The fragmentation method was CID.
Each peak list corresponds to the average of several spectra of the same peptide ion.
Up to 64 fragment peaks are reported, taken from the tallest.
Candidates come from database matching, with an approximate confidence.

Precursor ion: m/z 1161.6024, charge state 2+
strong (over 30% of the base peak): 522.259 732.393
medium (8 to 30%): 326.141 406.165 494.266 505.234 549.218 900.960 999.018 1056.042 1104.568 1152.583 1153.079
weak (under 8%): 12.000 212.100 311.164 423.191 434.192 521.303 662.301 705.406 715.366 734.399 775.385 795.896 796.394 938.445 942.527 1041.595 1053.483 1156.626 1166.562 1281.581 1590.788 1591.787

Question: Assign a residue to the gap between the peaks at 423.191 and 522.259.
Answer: The peaks are 99.068 apart, matching valine (V) with residue mass 99.068.

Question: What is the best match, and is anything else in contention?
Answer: NPNPVPIPLVDIDYLIDSDGR - 99%

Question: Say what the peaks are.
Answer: [(522.259, "b5"), (732.393, "b7"), (1153.079, "p-NH3(2+)"), (1056.042, "y19(2+)"), (999.018, "y18(2+)"), (505.234, "b5-NH3"), (1104.568, "y20(2+)"), (1152.583, "p-H2O(2+)"), (406.165, "b4-NH3"), (494.266, "a5"), (326.141, "b3"), (900.960, "y16(2+)"), (549.218, "y5"), (938.445, "y8"), (715.366, "b7-NH3"), (434.192, "y4"), (212.100, "b2"), (423.191, "b4"), (775.385, "y7"), (796.394, "y14(2+) isotope"), (1591.787, "y14 isotope"), (662.301, "y6"), (311.164, "internal NPV"), (1590.788, "y14"), (942.527, "b9"), (1166.562, "y10"), (795.896, "y14(2+)"), (1041.595, "b10"), (1053.483, "y9"), (1156.626, "b11"), (1281.581, "y11")]

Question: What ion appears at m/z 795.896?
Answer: Ion: y14(2+). m/z: 795.896. Corresponds to the last 14 residues (PLVDIDYLIDSDGR), charge 2+.

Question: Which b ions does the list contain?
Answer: b2, b3, b4, b5, b7, b9, b10 and b11.